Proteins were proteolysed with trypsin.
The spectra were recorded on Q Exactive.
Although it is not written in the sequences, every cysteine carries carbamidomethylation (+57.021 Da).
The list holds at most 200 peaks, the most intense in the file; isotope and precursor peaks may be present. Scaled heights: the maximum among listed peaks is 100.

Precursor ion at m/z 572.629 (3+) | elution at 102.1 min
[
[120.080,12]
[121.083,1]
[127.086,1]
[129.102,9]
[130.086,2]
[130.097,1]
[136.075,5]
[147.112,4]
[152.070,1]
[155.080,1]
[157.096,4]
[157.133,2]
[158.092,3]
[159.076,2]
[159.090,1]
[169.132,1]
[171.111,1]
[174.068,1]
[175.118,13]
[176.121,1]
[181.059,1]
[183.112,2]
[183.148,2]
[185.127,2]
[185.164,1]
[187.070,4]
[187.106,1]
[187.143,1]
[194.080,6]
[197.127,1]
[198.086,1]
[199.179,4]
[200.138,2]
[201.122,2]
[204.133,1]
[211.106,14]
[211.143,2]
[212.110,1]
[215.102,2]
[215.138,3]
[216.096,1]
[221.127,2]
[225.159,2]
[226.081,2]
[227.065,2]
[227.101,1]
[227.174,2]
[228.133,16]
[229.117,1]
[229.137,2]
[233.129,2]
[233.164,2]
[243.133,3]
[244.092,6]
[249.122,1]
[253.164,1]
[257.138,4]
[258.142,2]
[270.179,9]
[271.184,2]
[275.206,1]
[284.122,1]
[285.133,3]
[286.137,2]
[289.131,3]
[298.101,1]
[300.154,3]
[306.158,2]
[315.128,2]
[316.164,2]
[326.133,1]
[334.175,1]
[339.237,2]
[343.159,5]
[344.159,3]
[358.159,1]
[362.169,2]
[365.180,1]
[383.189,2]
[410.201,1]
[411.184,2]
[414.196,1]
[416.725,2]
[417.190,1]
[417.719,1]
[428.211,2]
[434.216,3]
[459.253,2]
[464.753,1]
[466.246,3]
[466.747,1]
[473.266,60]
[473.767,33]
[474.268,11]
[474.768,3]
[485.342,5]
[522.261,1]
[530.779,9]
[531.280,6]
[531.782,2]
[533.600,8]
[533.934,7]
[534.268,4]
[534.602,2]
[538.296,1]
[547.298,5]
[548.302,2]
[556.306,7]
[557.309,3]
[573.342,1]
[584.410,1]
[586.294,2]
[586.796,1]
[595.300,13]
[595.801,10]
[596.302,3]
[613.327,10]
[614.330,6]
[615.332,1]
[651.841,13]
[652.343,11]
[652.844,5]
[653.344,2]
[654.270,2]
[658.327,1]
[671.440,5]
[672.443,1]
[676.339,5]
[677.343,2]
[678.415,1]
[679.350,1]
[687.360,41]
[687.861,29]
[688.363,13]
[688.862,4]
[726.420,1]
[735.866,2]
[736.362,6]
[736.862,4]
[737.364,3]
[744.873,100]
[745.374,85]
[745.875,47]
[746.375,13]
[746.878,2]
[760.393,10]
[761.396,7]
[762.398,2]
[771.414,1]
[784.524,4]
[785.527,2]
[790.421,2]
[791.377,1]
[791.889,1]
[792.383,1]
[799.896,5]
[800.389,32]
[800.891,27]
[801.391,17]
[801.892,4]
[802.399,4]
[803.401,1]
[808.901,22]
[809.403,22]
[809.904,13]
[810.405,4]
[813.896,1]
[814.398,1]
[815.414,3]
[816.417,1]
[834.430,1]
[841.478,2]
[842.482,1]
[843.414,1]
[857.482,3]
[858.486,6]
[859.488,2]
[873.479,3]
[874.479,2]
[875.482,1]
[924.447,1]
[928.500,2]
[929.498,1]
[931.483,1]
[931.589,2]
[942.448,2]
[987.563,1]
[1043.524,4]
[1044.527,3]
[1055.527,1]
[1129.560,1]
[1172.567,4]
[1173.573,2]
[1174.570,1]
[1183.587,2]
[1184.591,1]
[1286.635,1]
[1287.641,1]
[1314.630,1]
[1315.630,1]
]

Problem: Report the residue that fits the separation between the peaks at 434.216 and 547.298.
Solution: Taking the difference yields 113.082, in agreement with leucine or isoleucine (L/I), residue mass 113.084.

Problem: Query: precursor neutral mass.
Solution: Computed: 1714.865 Da. Method: (m/z − 1.00728) × 3.

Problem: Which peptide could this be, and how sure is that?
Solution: VQDALEDLREIQMR
How sure: 99%

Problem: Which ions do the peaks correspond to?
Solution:
ion	m/z
internal-AL-CO	157.133
y1-NH3	158.092
internal-DA-CO	159.076
y1	175.118
y1 13C	176.121
internal-AL	185.127
internal-DA	187.070
a2	200.138
internal-DL-CO	201.122
b2-NH3	211.106
b2-NH3 13C	212.110
internal-LE-CO	215.138
internal-QD-CO	216.096
b2	228.133
internal-DL	229.117
b2 13C	229.137
internal-LE	243.133
internal-QD	244.092
y2-NH3	289.131
internal-DAL	300.154
y2	306.158
internal-QDA	315.128
b3-NH3	326.133
b3	343.159
internal-LED	358.159
b4	414.196
y6^2	416.725
y3-NH3	417.190
internal-QDAL	428.211
y3	434.216
y7-NH3^2	464.753
y7^2	473.266
y7^2 13C	473.767
y7^2 13C2	474.268
y7^2 13C3	474.768
y8-NH3^2	522.261
y8^2	530.779
y8^2 13C	531.280
y8^2 13C2	531.782
y4	547.298
y4 13C	548.302
y9-H2O^2	586.294
y9-H2O^2 13C	586.796
y9^2	595.300
y9^2 13C	595.801
y9^2 13C2	596.302
y10^2	651.841
y10^2 13C	652.343
y10^2 13C2	652.844
y10^2 13C3	653.344
y5-H2O	658.327
y5	676.339
y5 13C	677.343
y11^2	687.360
y11^2 13C	687.861
y11^2 13C2	688.363
y11^2 13C3	688.862
y12-H2O^2	735.866
y12-NH3^2	736.362
y12-NH3^2 13C	736.862
y12-NH3^2 13C2	737.364
y12^2	744.873
y12^2 13C	745.374
y12^2 13C2	745.875
y12^2 13C3	746.375
y13-H2O^2	799.896
y13-NH3^2	800.389
y13-NH3^2 13C	800.891
y13-NH3^2 13C2	801.391
y13-NH3^2 13C3	801.892
y13^2	808.901
y13^2 13C	809.403
y13^2 13C2	809.904
y13^2 13C3	810.405
y6-NH3	815.414
y6-NH3 13C	816.417
y7-NH3	928.500
y7-NH3 13C	929.498
y8-NH3	1043.524
y8-NH3 13C	1044.527
y9-NH3	1172.567
y9-NH3 13C	1173.573
y9-NH3 13C2	1174.570